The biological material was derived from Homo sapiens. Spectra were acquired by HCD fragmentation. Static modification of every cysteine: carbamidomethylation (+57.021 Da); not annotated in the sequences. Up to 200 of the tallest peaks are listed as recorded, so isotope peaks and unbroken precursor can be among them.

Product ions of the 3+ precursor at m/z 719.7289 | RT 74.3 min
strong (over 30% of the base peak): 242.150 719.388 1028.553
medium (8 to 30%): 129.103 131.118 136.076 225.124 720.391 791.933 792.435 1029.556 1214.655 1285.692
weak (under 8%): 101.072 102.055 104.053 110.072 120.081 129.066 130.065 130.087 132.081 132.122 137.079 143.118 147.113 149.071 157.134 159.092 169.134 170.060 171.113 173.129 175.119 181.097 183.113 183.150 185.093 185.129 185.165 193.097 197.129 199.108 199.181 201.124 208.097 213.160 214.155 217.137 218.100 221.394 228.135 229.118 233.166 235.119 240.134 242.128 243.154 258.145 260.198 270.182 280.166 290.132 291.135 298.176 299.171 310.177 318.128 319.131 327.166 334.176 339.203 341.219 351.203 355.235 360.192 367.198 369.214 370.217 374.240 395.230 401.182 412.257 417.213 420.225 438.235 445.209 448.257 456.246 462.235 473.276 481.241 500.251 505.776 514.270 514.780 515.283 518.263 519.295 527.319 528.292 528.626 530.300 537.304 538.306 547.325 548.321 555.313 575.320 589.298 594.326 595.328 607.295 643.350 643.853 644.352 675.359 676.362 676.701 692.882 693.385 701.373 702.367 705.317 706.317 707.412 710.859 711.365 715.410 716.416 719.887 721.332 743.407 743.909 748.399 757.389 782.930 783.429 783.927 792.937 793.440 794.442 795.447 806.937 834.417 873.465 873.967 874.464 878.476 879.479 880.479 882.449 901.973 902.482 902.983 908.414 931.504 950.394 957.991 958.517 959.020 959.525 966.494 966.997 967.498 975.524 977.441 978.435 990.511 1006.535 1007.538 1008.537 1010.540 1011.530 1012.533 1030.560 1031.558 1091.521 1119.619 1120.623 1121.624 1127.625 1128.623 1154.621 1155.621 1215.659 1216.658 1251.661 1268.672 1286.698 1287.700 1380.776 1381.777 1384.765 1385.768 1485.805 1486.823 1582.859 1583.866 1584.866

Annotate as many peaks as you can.
101.072 immonium Q, 110.072 immonium H, 129.103 y1-H2O, 130.087 y1-NH3, 136.076 immonium Y, 137.079 immonium Y isotope, 143.118 int IG-CO, 147.113 y1, 169.134 int VP-CO, 171.113 int IG, 173.129 int TV-CO, 181.097 int PT-H2O, 183.113 int TV-H2O, 197.129 int VP, 199.108 int PT, 201.124 int TV, 214.155 a2, 225.124 b2-NH3, 228.135 int IN, 235.119 int PH, 240.134 int VAS-H2O, 242.150 b2, 243.154 b2 isotope, 258.145 int VAS, 280.166 int PTV-H2O, 298.176 int PTV, 299.171 int QIG, 310.177 y2, 334.176 int IGY, 341.219 int IIN, 355.235 b3, 367.198 y3, 369.214 int PTVA, 370.217 int PTVA isotope, 395.230 b4-NH3, 412.257 b4, 456.246 int PTVAS, 462.235 int QIGY, 481.241 y4, 505.776 y9-H2O²⁺, 514.780 y9²⁺, 515.283 y9²⁺ isotope, 547.325 a5, 548.321 int PHSII, 555.313 y10-H2O²⁺, 575.320 b5, 594.326 y5, 595.328 y5 isotope, 643.350 y12²⁺, 643.853 y12²⁺ isotope, 644.352 y12²⁺ 2nd isotope, 692.882 y13²⁺, 693.385 y13²⁺ isotope, 707.412 y6, 743.407 y14²⁺, 743.909 y14²⁺ isotope, 782.930 y15-H2O²⁺, 783.429 y15-H2O²⁺ isotope, 783.927 y15-H2O²⁺ 2nd isotope, 791.933 y15²⁺, 792.435 y15²⁺ isotope, 792.937 y15²⁺ 2nd isotope, 793.440 y15²⁺ 3rd isotope, 794.442 y7, 795.447 y7 isotope, 873.465 y16²⁺, 873.967 y16²⁺ isotope, 874.464 y16²⁺ 2nd isotope, 901.973 y17²⁺, 902.482 y17²⁺ isotope, 902.983 y17²⁺ 2nd isotope, 931.504 y8, 958.517 y18²⁺, 959.020 y18²⁺ isotope, 959.525 y18²⁺ 2nd isotope, 1010.540 y9-H2O, 1011.530 y9-NH3, 1012.533 y9-NH3 isotope, 1028.553 y9, 1029.556 y9 isotope, 1030.560 y9 2nd isotope, 1031.558 y9 3rd isotope, 1127.625 y10, 1128.623 y10 isotope, 1214.655 y11, 1215.659 y11 isotope, 1216.658 y11 2nd isotope, 1268.672 y12-NH3, 1285.692 y12, 1286.698 y12 isotope, 1287.700 y12 2nd isotope, 1384.765 y13, 1385.768 y13 isotope, 1485.805 y14, 1582.859 y15, 1583.866 y15 isotope, 1584.866 y15 2nd isotope

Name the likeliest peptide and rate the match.
LQIGYPTVASVPHSIINGYK, probability 99%

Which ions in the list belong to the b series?
b2, b3, b4 and b5.

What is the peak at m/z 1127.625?
That peak, m/z 1127.625, is y10: the last 10 residues (VPHSIINGYK), charge 1+.

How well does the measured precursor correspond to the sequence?
With a calculated m/z of 719.7283, the error comes to +0.9 ppm.